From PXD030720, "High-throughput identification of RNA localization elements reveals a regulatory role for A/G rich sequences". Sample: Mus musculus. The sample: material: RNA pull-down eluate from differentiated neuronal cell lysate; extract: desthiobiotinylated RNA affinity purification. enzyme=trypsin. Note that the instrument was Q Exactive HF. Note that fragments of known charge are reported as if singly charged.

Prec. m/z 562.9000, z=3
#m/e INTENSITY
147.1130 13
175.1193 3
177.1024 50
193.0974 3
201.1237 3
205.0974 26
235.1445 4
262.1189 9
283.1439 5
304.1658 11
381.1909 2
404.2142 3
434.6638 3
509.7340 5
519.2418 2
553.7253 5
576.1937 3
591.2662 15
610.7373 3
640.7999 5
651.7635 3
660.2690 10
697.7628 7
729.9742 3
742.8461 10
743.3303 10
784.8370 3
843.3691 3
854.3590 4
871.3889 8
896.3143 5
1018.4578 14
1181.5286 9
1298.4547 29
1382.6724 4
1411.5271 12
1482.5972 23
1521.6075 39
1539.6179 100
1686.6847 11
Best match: FGYVDFESAEDLEK plus a calcium ion in place of two protons (+37.947 Da), site not determined (fairly confident, 90%)
From protein: Nucleolin (Ncl, P09405) | Measured neutral mass: 1685.678 Da
Identified fragments: y1 +K at 147.1130, y10^2+ at 610.7373, y11^2+ +V at 660.2690, y12 +Y at 1482.5972, y13 +G at 1539.6179, b2 +FG at 205.0974, b7 at 896.3143, b11 at 1298.4547, b12 +L at 1411.5271, y13-H2O at 1521.6075, a2 at 177.1024, precursor at 1686.6847